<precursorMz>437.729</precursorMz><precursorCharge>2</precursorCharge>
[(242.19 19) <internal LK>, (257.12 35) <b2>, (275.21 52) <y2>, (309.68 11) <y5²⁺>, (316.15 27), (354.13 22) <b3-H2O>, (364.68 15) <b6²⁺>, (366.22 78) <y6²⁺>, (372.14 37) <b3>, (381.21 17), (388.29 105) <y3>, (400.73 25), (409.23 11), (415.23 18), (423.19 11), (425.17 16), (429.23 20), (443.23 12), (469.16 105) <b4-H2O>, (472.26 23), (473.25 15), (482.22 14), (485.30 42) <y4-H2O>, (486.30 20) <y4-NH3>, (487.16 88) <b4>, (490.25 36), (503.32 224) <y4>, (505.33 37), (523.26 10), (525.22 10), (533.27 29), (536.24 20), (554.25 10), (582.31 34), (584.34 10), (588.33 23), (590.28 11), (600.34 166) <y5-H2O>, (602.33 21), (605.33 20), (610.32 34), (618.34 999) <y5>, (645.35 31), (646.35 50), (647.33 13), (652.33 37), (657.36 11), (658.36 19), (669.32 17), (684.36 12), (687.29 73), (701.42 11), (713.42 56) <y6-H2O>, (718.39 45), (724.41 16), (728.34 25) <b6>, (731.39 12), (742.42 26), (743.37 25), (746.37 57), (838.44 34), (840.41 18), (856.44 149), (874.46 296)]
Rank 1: (fo)-DLDDLKK
P(correct): 90%
Other contenders: n/a
Modified residues: formylation on the N-terminus; Elemental formula: C37H63N9O15; Calculated monoisotopic mass: 873.4444 Da; Share of listed intensity explained: 59%; Cleavages seen: 6 of 6; Order not fixed by the main ion series: none

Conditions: The biological material was derived from Mus musculus. The sample: extract: BONCAT-labelled protein enrichment (DBCO beads). The protein sample was treated with trypsin for digestion. MS instrument: timsTOF Pro.